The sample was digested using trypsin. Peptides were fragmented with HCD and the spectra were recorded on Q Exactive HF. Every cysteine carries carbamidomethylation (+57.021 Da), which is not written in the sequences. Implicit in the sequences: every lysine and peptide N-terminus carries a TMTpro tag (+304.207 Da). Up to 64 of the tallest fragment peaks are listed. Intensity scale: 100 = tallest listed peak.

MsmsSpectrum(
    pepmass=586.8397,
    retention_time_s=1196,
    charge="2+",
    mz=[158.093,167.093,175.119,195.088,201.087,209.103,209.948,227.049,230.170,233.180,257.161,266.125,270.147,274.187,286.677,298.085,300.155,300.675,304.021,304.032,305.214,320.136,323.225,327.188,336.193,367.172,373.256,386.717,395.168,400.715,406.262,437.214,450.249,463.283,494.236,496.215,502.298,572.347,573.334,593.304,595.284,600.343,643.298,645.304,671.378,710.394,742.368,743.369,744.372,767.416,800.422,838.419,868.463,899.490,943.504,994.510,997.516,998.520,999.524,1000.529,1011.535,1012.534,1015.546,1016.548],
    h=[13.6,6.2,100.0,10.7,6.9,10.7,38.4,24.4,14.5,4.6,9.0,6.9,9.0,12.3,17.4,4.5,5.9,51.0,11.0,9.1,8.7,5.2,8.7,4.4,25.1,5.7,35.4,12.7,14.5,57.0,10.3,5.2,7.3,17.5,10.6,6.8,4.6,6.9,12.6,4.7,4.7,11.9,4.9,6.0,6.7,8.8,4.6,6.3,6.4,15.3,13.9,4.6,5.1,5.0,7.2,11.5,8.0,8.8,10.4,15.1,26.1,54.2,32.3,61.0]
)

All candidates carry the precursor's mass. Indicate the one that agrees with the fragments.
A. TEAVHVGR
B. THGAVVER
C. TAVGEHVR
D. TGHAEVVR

Final answer: D, TGHAEVVR.

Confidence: 0.99
Explained peaks: 158.093 y1-NH3, 175.119 y1, 257.161 y2-NH3, 266.125 int(GHA), 274.187 y2, 300.155 int(AEV), 305.214 whole tag, 327.188 b4-H2O++, 336.193 b4++, 373.256 y3, 395.168 int(GHAE), 400.715 b5++, 406.262 b1, 437.214 int(HAEV), 450.249 b6++, 463.283 b2, 502.298 y4, 572.347 a3, 573.334 y5, 600.343 b3, 671.378 b4, 710.394 y6, 767.416 y7, 800.422 b5, 899.490 b6